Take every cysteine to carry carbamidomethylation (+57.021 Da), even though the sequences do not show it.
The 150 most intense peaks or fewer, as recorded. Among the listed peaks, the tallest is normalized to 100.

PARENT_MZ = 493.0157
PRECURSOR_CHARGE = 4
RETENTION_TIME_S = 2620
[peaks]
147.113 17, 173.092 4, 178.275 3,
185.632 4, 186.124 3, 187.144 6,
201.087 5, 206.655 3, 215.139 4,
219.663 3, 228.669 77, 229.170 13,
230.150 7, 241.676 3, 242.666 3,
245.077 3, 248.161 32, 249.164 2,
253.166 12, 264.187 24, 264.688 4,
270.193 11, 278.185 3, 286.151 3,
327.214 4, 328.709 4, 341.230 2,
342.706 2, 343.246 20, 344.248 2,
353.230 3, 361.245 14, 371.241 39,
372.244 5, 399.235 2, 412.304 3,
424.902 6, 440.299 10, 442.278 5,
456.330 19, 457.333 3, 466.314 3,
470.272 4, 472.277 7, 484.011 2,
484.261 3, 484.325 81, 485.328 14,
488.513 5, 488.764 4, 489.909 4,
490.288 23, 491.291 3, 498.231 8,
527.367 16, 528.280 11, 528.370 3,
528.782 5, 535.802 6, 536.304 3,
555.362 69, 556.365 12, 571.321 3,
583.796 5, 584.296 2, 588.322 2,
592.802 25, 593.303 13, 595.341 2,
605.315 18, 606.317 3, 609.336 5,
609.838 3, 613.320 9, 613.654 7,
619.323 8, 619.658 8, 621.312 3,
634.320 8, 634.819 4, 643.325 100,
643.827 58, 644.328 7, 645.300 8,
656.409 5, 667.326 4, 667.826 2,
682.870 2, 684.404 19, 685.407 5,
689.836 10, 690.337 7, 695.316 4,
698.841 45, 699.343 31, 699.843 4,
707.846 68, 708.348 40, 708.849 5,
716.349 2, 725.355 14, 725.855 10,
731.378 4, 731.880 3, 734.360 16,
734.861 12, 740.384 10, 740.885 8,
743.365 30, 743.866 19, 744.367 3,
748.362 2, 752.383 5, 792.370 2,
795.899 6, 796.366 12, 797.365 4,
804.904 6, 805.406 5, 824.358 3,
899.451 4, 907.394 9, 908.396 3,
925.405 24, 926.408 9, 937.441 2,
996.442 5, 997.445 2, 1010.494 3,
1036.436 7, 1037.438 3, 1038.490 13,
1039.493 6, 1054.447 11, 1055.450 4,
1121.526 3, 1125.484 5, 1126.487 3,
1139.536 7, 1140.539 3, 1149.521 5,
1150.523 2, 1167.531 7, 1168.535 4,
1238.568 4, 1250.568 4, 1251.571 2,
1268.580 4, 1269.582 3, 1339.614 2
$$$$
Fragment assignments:
147.113,y1
248.161,y2
361.245,y3
490.288,y4
605.315,y5
752.383,y6
899.451,y7
528.280,y8^2+
592.802,y9^2+
643.325,y10^2+
707.846,y11^2+
743.365,y12^2+
619.323,y15^3+
270.193,b2
371.241,b3
186.124,b3^2+
484.325,b4
242.666,b4^2+
555.362,b5
278.185,b5^2+
684.404,b6
342.706,b6^2+
535.802,b9^2+
609.336,b10^2+
682.870,b11^2+
740.384,b12^2+
804.904,b13^2+
230.150,y2-18
472.277,y4-18
583.796,y9-18^2+
634.320,y10-18^2+
698.841,y11-18^2+
253.166,b2-17
353.230,b3-18
466.314,b4-18
731.378,b12-18^2+
795.899,b13-18^2+
343.246,a3
456.330,a4
527.367,a5
656.409,a6
488.513,prec-18^4+
488.764,prec-17^4+
173.092,internal AE-28
187.144,internal TL-28
201.087,internal AE
215.139,internal TL
245.077,internal DE
286.151,internal ER
442.278,internal RTLA
249.164,y2 isotope
344.248,a3 isotope
372.244,b3 isotope
457.333,a4 isotope
485.328,b4 isotope
491.291,y4 isotope
528.370,a5 isotope
528.782,y8^2+ isotope
536.304,b9^2+ isotope
556.365,b5 isotope
584.296,y9-18^2+ isotope
593.303,y9^2+ isotope
606.317,y5 isotope
609.838,b10^2+ isotope
619.658,y15^3+ isotope
634.819,y10-18^2+ isotope
643.827,y10^2+ isotope
644.328,y10^2+ 2nd isotope
685.407,b6 isotope
699.343,y11-18^2+ isotope
699.843,y11-18^2+ 2nd isotope
708.348,y11^2+ isotope
708.849,y11^2+ 2nd isotope
731.880,b12-18^2+ isotope
740.885,b12^2+ isotope
743.866,y12^2+ isotope
744.367,y12^2+ 2nd isotope
805.406,b13^2+ isotope
Sequences that fit:
  IRTLAETERFFDELTK (prob. 99%)
Formula: C88H141N23O28 | Monoisotopic mass: 1968.0316 Da | Error: +1.0 ppm | Matched intensity: 69% | Bonds covered: 15 of 15 | Observed mass: 1968.034 Da | Stretches of unproven order: none

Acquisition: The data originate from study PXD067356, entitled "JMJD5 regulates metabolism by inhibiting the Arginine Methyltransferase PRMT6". The study's record names Homo sapiens and Mus musculus. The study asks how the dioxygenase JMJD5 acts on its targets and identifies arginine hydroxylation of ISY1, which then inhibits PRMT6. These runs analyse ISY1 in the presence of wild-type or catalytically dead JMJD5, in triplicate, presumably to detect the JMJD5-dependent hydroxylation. Conditions of this sample: genotype: JMJD5 catalytically dead mutant. Protease used: trypsin. How were the spectra acquired? On Orbitrap Fusion Lumos, using HCD.